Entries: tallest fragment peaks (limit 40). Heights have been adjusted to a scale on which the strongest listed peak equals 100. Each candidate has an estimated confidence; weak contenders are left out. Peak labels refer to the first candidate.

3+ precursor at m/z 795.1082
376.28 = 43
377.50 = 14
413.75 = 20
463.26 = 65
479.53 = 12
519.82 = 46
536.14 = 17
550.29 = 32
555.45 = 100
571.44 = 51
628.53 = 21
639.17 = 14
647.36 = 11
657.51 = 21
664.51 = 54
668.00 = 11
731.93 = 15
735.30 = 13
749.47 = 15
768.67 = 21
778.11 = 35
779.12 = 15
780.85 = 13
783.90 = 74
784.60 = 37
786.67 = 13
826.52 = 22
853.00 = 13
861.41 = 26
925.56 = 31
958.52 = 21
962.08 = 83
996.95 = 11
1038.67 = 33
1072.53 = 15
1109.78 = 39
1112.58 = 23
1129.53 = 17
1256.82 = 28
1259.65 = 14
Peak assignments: y1 +K[TMT6plex] at 376.28 | y2 +S at 463.26 | y3 +S at 550.29 | y4 +N at 664.51 | y6 +YM at 958.52 | y7 +N at 1072.53 | y8 +G at 1129.53 | y10++ +AL at 657.51 | b8++ at 571.44 | b5-H2O at 826.52 | b6++ or y6++ at 479.53 | y4-NH3 or b10-H2O++ at 647.36
Possible identities:
  [TMT6plex]-QMLEIILALGNYMNSSK[TMT6plex] 0.99
Modified residues: a TMT 6/10/11-plex tag on the N-terminus and a TMT 6/10/11-plex tag on K17; Monoisotopic mass: 2382.3057 Da; Precursor error: -1.2 ppm; From protein: Formin-like protein 3 (FMNL3, Q8IVF7); Location: 765-781; Observed mass: 2382.303 Da; Order not shown by the fragments: Q1-L7, Y12-M13

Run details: Sample source (organism): Homo sapiens. Cleavage enzyme: trypsin. Which instrument and fragmentation? Orbitrap Fusion and CID. MS2 resolution: low (0.5 m/z tolerance).